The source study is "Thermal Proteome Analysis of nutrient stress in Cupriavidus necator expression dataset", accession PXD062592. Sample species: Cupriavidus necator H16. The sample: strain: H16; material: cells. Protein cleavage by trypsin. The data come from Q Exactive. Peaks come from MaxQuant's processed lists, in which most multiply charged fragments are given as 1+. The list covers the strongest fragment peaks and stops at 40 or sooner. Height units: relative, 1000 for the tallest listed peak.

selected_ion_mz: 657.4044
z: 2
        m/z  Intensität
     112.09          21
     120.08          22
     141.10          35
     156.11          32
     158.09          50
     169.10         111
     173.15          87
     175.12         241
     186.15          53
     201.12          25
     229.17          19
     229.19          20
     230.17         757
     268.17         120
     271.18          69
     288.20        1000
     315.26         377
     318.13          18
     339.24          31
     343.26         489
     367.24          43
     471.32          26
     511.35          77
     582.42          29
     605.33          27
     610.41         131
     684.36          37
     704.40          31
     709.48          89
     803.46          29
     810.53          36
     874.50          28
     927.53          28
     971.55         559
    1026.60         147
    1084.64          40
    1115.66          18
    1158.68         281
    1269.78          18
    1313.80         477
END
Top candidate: (tmt)-LPAVVTTDLR (0.99)
Modifications: a TMT 6/10/11-plex tag on the N-terminus
Elemental formula: C56[13C]4H105N14[15N]O17
Theoretical neutral mass: 1312.7917 Da
Precursor error: +1.9 ppm
Bonds covered: 8 of 9
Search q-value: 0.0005
Protein match: Electron transfer flavoprotein subunit beta (fixA, Q0KDG0)
Neutral mass: 1312.794 Da
Order not shown by the fragments: T7-D8
Interpreted peaks: [(288.20, "y2+"), (230.17, "cleaved tag"), (971.55, "y9+"), (343.26, "b1+"), (1313.80, "precursor+"), (315.26, "a1+"), (175.12, "y1+"), (1026.60, "b8+"), (610.41, "b4+"), (268.17, "int(PAV)"), (169.10, "int(PA)"), (709.48, "b5+"), (511.35, "b3+"), (271.18, "y2-NH3+"), (158.09, "y1-NH3+"), (367.24, "int(PAVV)"), (810.53, "b6+"), (141.10, "int(PA-CO)"), (704.40, "y6+"), (803.46, "y7+"), (582.42, "a4+"), (874.50, "y8+"), (605.33, "y5+"), (201.12, "int(VT)"), (112.09, "immonium R-NH3"), (318.13, "int(TTD)")]